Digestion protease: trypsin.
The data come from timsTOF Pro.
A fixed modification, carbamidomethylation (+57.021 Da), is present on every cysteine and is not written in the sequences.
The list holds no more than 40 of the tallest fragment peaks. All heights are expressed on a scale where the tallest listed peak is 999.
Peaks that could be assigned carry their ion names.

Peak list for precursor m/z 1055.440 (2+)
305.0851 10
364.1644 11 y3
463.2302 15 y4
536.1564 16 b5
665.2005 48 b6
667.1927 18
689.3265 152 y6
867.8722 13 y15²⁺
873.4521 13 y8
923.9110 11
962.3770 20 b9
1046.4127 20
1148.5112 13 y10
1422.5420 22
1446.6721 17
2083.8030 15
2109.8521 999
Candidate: SCGACEPSLCDALPEVGCK
Est. probability: 90%
Alternatives: none close
Theoretical neutral mass: 2108.8635 Da
Matched intensity: 21%
Bonds covered: 8 of 18
Precursor neutral mass: 2108.865 Da